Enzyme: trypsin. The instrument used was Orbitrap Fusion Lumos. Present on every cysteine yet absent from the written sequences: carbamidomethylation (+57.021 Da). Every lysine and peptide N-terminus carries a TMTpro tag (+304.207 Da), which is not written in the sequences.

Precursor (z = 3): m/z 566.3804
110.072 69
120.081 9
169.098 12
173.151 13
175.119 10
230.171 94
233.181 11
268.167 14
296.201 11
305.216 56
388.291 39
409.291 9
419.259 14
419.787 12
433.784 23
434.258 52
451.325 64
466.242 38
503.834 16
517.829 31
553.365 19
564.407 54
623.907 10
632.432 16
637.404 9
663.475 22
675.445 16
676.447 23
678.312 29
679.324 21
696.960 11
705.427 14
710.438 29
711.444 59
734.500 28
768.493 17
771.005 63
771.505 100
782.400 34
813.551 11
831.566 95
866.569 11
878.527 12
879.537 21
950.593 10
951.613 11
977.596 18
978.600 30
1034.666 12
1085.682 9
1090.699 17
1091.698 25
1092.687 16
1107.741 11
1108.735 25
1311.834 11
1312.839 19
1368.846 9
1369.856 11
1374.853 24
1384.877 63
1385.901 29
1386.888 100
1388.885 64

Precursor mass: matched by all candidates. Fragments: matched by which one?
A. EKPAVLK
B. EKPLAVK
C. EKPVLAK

The answer is A. b and y ions matched to peaks: 11 for A, 8 for B and 8 for C.

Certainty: confident
Assignments:
m/z 831.57: y5
m/z 451.33: y1
m/z 305.22: whole tag
m/z 564.41: y2
m/z 434.26: b1
m/z 517.83: b4^2+
m/z 433.78: b2^2+
m/z 663.48: y3
m/z 632.43: y6^2+
m/z 268.17: internal PAV
m/z 1034.67: b4
m/z 866.57: b2
m/z 623.91: b6^2+